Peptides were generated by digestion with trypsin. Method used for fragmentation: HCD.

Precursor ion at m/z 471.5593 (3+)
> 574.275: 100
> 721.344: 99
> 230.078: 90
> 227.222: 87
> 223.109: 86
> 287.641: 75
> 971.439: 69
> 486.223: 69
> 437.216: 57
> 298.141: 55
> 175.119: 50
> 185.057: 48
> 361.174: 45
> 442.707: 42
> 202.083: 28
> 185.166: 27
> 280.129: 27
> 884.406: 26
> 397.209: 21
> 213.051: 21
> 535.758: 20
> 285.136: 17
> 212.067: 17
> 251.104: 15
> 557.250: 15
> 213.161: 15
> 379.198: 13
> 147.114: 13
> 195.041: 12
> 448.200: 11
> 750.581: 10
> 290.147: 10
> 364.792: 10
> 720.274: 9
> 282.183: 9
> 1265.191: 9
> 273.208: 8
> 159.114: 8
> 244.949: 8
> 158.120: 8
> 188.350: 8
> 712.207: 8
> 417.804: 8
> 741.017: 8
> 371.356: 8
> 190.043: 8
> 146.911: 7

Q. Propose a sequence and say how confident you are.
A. DNLVSYFHFDR 99%

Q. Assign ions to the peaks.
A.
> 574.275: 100 y(4)
> 721.344: 99 y(5)
> 230.078: 90 b(2)
> 227.222: 87 ?
> 223.109: 86 int SY-CO
> 287.641: 75 y(4) 2+
> 971.439: 69 y(7)
> 486.223: 69 y(7) 2+
> 437.216: 57 y(3)
> 298.141: 55 ?
> 175.119: 50 y(1)
> 185.057: 48 ?
> 361.174: 45 y(5) 2+
> 442.707: 42 y(6) 2+
> 202.083: 28 a(2)
> 185.166: 27 int LV-CO
> 280.129: 27 ?
> 884.406: 26 y(6)
> 397.209: 21 ?
> 213.051: 21 b(2)-NH3
> 535.758: 20 y(8) 2+
> 285.136: 17 int FH
> 212.067: 17 b(2)-H2O
> 251.104: 15 int SY
> 557.250: 15 y(4)-NH3
> 213.161: 15 int LV
> 379.198: 13 ?
> 147.114: 13 ?
> 195.041: 12 ?
> 448.200: 11 int YFH
> 750.581: 10 ?
> 290.147: 10 y(2)
> 364.792: 10 ?
> 720.274: 9 ?
> 282.183: 9 ?
> 1265.191: 9 ?
> 273.208: 8 ?
> 159.114: 8 ?
> 244.949: 8 ?
> 158.120: 8 ?
> 188.350: 8 ?
> 712.207: 8 ?
> 417.804: 8 ?
> 741.017: 8 ?
> 371.356: 8 ?
> 190.043: 8 ?
> 146.911: 7 ?

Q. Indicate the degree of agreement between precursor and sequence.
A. Calculated m/z 471.5580 implies an error of +2.8 ppm.

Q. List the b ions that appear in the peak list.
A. b2.

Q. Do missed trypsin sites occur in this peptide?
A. No site was missed.

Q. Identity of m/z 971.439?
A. The m/z 971.439 peak is y(7), meaning the last 7 residues (SYFHFDR), charge 1+.